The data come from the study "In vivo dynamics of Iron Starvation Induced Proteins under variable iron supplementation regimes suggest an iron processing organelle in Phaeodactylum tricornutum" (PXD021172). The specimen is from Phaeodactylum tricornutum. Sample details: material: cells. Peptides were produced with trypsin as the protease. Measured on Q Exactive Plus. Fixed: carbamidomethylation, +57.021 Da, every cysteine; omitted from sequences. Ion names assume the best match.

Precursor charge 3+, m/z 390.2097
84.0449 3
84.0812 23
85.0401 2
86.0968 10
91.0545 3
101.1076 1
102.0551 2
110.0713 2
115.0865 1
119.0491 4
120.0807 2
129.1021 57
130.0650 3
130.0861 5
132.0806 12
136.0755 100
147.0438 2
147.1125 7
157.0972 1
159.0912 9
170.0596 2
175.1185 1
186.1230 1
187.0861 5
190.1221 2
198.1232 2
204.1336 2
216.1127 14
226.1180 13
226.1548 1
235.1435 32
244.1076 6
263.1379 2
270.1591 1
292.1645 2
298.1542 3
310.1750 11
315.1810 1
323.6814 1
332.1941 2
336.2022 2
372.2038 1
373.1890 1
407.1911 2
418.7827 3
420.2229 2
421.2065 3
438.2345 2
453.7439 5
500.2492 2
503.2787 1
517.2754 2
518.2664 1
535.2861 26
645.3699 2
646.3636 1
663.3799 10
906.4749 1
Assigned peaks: 136.0755 [Y immonium] | 129.1021 [y1-H2O] | 235.1435 [a2] | 535.2861 [y4] | 84.0812 [K-NH3 immonium] | 216.1127 [GW-CO internal] | 226.1180 [PQ internal] | 310.1750 [y2] | 663.3799 [y5] | 159.0912 [W immonium] | 147.1125 [y1] | 244.1076 [GW internal] | 130.0861 [y1-NH3] | 453.7439 [y7^2] | 421.2065 [y3-NH3] | 84.0449 [Q-NH3 immonium] | 517.2754 [y4-H2O] | 420.2229 [y3-H2O] | 263.1379 [b2] | 438.2345 [y3] | 332.1941 [y5^2] | 292.1645 [a3] | 198.1232 [PQ-CO internal] | 157.0972 [VG internal] | 503.2787 [y8^2] | 906.4749 [y7] | 372.2038 [GWK internal] | 101.1076 [K immonium] | 315.1810 [WK internal] | 323.6814 [y5-NH3^2] | 226.1548 [KP internal]
Hits:
1) YVGWKPQYK (confidence 99%)
Elemental formula: C58H81N13O13
Precursor error: -0.3 ppm
Intensity explained: 82%
Measured neutral mass: 1167.607 Da
Order taken from the database: G3-W4